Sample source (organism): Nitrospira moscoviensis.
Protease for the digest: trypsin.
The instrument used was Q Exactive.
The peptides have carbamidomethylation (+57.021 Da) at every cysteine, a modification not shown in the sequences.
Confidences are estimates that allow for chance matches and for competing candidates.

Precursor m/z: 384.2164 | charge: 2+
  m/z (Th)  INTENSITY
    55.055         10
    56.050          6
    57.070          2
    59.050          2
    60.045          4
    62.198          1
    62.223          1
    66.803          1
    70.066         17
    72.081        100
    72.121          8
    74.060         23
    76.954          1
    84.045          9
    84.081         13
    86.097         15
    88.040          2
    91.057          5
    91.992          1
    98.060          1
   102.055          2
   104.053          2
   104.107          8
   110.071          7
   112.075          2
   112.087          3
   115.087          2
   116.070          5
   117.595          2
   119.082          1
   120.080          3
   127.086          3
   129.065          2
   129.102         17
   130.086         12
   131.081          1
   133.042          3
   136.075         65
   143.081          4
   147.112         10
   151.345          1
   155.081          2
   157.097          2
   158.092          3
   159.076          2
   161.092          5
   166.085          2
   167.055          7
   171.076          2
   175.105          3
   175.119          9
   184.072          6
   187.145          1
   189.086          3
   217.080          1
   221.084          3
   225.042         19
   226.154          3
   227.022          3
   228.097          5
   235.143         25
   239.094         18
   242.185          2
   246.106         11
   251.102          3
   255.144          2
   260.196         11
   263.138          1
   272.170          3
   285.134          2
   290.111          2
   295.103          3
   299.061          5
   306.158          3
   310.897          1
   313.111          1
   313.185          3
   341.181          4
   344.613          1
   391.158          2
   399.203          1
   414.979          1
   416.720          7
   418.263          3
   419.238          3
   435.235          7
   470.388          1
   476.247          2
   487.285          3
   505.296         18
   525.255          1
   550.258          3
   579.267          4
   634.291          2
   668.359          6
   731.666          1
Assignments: 147.11 = y1; 260.20 = y2; 418.26 = y4; 505.30 = y5; 668.36 = y6; 263.14 = b2; 129.10 = y1-H2O; 130.09 = y1-NH3; 242.19 = y2-H2O; 487.29 = y5-H2O; 235.14 = a2; 131.08 = int(GT-CO); 159.08 = int(GT); 228.10 = int(SGT-H2O); 246.11 = int(SGT); 251.10 = int(YS); 60.05 = immonium S; 72.08 = immonium V; 74.06 = immonium T; 84.08 = immonium K-NH3; 86.10 = immonium L/I; 136.08 = immonium Y
Proposed sequence: VYSGTLK, 0.99
Mods: none
Formula: C35H58N8O11
Mass error: -5.5 ppm
Intensity explained: 56%
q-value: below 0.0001
Protein: Elongation factor G (fusA, A0A0K2G9I2)
Precursor neutral mass: 766.418 Da